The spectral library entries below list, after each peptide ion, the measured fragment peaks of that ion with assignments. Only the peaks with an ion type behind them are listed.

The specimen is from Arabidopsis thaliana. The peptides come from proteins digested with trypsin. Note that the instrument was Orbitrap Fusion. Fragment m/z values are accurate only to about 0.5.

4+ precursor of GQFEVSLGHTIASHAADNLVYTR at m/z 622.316
169.12,0.32 b2-NH3;
175.29,0.12 y1;
186.18,0.48 b2;
333.28,0.06 b3;
439.24,0.20 y3;
440.30,0.06 y3 M+1;
538.45,0.19 y4;
576.27,0.11 y16^3+ or b11-H2O^2+;
614.05,0.35 y17^3+;
642.93,0.40 y18^3+;
675.79,0.34 y19^3+;
718.81,0.32 y20^3+;
767.92,1.00 y21^3+;
768.58,0.48 b15^2+;
826.17,0.12 y15-H2O^2+;
835.17,0.15 y15^2+;
863.65,0.25 y16^2+;
918.68,0.06 b18^2+;
951.53,0.14 y8;
963.76,0.28 y18^2+;
1013.33,0.20 y19^2+;
1022.55,0.12 y9;
1023.54,0.08 y9 M+1;
1159.61,0.02 y10;
1246.75,0.02 y11;
1317.75,0.02 y12;
1318.74,0.02 y12 M+1
Estimated confidence: 99%

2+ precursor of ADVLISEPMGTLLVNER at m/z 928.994
175.17,0.04 y1;
187.14,0.03 b2;
258.27,0.04 a3;
286.17,0.36 b3;
371.27,0.10 a4;
399.32,0.40 b4;
400.36,0.10 b4 M+1;
418.30,0.10 y3;
484.32,0.22 a5;
512.38,0.15 b5;
513.43,0.05 b5 M+1;
517.43,0.06 y4;
565.58,0.08 y10^2+;
630.43,0.06 y5;
710.45,0.05 b7-H2O;
728.44,0.04 b7;
743.61,0.04 y6;
844.64,0.03 y7;
901.61,0.07 y8;
902.64,0.05 y8 M+1;
1032.77,0.03 y9;
1111.70,0.03 y10-H2O;
1112.72,0.04 y10-NH3;
1129.73,1.00 y10;
1130.71,0.59 y10 M+1;
1258.80,0.17 y11;
1259.74,0.13 y11 M+1;
1327.77,0.03 y12-H2O;
1345.79,0.49 y12;
1346.79,0.38 y12 M+1;
1458.84,0.13 y13;
1459.86,0.10 y13 M+1
Estimated confidence: 99%